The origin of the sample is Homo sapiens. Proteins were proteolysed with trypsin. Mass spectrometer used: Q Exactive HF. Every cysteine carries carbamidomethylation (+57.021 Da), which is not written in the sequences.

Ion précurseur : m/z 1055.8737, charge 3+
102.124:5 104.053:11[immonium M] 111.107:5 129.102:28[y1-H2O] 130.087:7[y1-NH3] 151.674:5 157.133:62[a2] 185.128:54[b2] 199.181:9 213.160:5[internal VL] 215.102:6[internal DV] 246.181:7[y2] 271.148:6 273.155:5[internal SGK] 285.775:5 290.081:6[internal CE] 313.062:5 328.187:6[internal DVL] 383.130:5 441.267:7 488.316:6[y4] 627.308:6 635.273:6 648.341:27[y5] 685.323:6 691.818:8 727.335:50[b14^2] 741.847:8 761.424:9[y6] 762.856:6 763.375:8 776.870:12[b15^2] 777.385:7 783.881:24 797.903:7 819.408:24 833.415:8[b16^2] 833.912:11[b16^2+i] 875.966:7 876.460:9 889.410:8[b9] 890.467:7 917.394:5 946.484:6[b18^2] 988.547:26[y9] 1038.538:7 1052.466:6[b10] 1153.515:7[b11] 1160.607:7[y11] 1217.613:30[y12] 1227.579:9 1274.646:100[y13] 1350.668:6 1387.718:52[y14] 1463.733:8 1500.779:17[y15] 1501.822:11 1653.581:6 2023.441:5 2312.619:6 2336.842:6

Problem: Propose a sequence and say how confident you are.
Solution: AIMGSGKEDYTGKDVLILGGGDGGILCEIVK
Certainty: 0.99
Other possibilities: -

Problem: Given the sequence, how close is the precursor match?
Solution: Calculated m/z 1055.8772 implies an error of -3.3 ppm.

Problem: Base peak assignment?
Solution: The peak at m/z 1274.646 is y13: the last 13 residues (GGGDGGILCEIVK), charge 1+.